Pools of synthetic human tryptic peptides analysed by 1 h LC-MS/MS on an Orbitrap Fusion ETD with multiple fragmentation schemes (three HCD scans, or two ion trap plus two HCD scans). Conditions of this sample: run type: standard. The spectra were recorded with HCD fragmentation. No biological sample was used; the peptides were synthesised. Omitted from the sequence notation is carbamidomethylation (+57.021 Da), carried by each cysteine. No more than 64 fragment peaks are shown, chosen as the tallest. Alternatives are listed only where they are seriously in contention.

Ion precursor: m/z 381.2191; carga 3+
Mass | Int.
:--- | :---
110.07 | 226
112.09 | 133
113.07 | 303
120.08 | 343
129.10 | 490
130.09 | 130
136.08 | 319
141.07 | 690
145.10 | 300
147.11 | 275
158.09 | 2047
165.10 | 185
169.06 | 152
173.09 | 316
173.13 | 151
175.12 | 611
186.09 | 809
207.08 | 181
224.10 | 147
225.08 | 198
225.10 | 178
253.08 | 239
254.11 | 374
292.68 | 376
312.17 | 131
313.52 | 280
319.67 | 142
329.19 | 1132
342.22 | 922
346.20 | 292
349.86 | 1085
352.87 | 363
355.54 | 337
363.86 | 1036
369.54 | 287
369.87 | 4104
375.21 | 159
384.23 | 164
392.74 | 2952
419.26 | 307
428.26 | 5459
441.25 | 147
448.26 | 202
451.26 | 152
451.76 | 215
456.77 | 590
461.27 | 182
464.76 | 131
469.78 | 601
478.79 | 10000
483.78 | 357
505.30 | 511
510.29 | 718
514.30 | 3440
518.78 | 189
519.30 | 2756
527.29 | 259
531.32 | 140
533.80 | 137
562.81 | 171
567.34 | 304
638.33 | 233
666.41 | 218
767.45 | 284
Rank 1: NATATVRVPGR
How sure: 99%
Modifications: none
Chemical formula: C47H84N18O15
Calculated monoisotopic mass: 1140.6364 Da
Mass error: -0.8 ppm
Share of listed intensity explained: 63%
Fragment assignments: imm. R-NH3 at 112.09; internal AT-CO at 145.10; a2 at 158.09; y3++ at 165.10; b2-NH3 at 169.06; internal AT at 173.09; y1 at 175.12; b2 at 186.09; y5++ at 292.68; y3-NH3 at 312.17; y3 at 329.19; y6++ at 342.22; precursor-H2O+++ at 375.21; y7-NH3++ at 384.23; y7++ at 392.74; y8-H2O++ at 419.26; y4 at 428.26; y9-H2O++ at 469.78; y9++ at 478.79; y10-H2O++ at 505.30; y10++ at 514.30; y5-NH3 at 567.34; y6-NH3 at 666.41; y7-NH3 at 767.45